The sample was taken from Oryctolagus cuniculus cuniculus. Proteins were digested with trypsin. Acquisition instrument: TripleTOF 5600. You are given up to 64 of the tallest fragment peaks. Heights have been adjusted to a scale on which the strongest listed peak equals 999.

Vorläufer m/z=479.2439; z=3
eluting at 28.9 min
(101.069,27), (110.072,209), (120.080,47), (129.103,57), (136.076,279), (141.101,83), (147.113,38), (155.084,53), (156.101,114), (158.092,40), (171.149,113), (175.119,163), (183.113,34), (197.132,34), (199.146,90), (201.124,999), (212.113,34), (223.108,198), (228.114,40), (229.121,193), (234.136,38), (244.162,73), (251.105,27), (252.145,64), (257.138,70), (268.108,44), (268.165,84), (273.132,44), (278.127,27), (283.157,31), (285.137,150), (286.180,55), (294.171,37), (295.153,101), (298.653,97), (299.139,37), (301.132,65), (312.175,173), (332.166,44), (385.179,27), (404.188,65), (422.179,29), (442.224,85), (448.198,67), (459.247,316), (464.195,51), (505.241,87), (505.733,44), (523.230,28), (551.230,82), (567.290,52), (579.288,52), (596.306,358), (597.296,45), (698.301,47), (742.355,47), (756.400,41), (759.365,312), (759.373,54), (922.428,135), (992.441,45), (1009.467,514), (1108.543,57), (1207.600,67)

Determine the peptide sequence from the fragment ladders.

From precursor m/z 479.2439 and charge 3+, the neutral mass comes to 1434.710 Da.

Start at 19.018 (water plus a proton) and follow the y series from the C-terminus:
y1 175.119: +156.101 = R
y2 312.175: +137.056 = H
y3 459.247: +147.072 = F
y4 596.306: +137.059 = H
y5 759.365: +163.059 = Y
y6 922.428: +163.063 = Y
y7 1009.467: +87.039 = S
y8 1108.543: +99.076 = V
y9 1207.600: +99.057 = V
How far from the last y ion to MH+? 228.12 = a mass that would fit D + L/I, or E + V

The steps fix [gap 228.12]VVSYYHFHR, where a mass stands for residues that they leave open.

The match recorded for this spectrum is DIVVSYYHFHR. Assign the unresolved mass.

228.12: DI, 228.111 by calculation
Whole peptide: calculated 1434.704 Da, measured 1434.710.

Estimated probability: 99%
Assignments:
110.072	immonium H
120.080	immonium F
136.076	immonium Y
158.092	y1-NH3
171.149	int. VV-CO
175.119	y1
199.146	int. VV
201.124	a2
223.108	int. SY-CO
229.121	b2
251.105	int. SY
257.138	int. HF-CO
285.137	int. HF
295.153	y2-NH3
298.653	y4 2+
301.132	int. YH
312.175	y2
442.224	y3-NH3
448.198	int. YHF
459.247	y3
464.195	int. YYH
505.241	y7 2+
579.288	y4-NH3
596.306	y4
742.355	y5-NH3
759.365	y5
922.428	y6
992.441	y7-NH3
1009.467	y7
1108.543	y8
1207.600	y9